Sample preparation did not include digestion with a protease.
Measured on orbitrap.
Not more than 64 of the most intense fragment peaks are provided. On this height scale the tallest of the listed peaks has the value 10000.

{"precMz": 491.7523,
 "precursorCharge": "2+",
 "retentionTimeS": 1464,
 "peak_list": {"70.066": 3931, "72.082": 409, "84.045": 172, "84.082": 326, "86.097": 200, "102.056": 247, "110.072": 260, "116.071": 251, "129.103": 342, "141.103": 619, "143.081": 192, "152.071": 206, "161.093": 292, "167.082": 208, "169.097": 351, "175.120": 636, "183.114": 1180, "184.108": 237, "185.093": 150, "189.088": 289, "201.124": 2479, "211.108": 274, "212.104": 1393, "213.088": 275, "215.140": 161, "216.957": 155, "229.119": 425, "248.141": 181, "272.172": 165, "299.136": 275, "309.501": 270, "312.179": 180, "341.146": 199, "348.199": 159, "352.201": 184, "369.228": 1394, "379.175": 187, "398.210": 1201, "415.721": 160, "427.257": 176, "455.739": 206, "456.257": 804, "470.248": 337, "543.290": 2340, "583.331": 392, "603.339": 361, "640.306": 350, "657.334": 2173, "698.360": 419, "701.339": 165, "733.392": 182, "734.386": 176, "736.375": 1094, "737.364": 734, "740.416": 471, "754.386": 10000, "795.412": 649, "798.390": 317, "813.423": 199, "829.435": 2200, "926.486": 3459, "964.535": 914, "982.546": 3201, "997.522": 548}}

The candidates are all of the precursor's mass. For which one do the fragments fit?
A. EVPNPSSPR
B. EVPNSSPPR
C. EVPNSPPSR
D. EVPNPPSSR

Choice B, EVPNSSPPR. Ion types: b and y; matched: 6 for A, 8 for B, 6 for C and 5 for D.

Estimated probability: 99%
Peak annotations: 70.07: imm. P, 72.08: imm. V, 84.05: imm. E-H2O, 102.06: a1, 167.08: SP-H2O internal, 175.12: y1, 184.11: PN-CO internal, 185.09: SP internal, 201.12: a2, 211.11: b2-H2O, 212.10: PN internal, 229.12: b2, 272.17: y2, 299.14: PNS internal, 352.20: y3-NH3, 369.23: y3, 456.26: y4, 543.29: y5, 640.31: y6-NH3, 657.33: y6, 736.38: y7-H2O, 737.36: y7-NH3, 754.39: y7